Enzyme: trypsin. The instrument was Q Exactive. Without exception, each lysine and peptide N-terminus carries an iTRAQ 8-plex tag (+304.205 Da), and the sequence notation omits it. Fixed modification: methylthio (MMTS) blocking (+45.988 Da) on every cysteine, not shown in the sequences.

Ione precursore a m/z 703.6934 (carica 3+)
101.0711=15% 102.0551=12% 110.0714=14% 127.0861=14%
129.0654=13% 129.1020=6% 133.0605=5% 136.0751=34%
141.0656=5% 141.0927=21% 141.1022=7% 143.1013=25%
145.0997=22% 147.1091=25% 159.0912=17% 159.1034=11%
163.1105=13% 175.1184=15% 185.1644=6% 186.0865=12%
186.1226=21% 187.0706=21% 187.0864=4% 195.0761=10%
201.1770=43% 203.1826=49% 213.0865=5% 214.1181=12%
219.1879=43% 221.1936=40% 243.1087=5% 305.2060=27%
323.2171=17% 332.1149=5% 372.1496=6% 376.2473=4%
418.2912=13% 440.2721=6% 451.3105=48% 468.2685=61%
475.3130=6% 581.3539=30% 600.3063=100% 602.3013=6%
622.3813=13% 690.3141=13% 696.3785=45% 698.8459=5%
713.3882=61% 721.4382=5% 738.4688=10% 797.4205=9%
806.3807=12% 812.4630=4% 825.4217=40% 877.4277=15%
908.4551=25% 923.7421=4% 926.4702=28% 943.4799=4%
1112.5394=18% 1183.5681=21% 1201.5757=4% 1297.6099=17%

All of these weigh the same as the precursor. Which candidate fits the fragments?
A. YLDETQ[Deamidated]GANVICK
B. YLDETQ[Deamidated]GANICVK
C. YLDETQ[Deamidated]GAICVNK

A. The b and y ions that match come to 12 for A, 10 for B and 8 for C.

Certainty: 0.95
Assignments: 101.0711 GA-CO internal, 102.0551 Imm-E, 129.0654 GA internal, 136.0751 Imm-Y, 186.0865 AN internal, 186.1226 NV-CO internal, 187.0706 Q[Deamidated]G internal, 214.1181 NV internal, 243.1087 GAN internal, 372.1496 Q[Deamidated]GAN internal, 440.2721 a1, 451.3105 y1, 468.2685 b1, 581.3539 b2, 600.3063 y2, 696.3785 b3, 698.8459 y10-NH3 2+, 713.3882 y3, 812.4630 y4, 825.4217 b4, 908.4551 b5-H2O, 926.4702 b5, 1112.5394 b7, 1183.5681 b8, 1297.6099 b9